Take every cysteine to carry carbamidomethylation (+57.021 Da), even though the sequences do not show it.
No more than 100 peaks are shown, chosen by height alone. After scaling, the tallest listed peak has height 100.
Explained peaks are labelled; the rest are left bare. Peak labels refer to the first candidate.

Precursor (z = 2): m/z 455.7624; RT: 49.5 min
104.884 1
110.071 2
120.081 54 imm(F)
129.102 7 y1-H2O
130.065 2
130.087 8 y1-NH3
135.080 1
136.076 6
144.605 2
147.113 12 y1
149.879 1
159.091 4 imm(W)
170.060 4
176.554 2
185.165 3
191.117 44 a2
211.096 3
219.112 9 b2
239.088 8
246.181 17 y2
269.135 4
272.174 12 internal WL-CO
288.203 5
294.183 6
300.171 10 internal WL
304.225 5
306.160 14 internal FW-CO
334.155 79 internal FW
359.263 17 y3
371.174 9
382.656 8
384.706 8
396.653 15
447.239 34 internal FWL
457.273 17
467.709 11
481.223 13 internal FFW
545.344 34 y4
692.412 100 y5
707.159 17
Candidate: AFFWLVK
Conf.: 99%
PTMs: none
Molecular formula: C49H67N9O8
Calculated mass: 909.5113 Da
Mass error: -1.1 ppm
Share of listed intensity explained: 77%
Source protein: Phosphatidate cytidylyltransferase (PPAR00522_LOCUS20551, A0A7S0VIE3)
Measured neutral mass: 909.510 Da
Residues whose order the peaks leave open: A1-F2

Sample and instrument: Organism(s): Polytomella sp. SAG 198.80. Sample details: strain: SAG 198.80; material: cells; medium: HAP medium with acetate (1 gC/L); time: exponential growth phase. Digestion was done with trypsin. MS instrument: Q Exactive HF.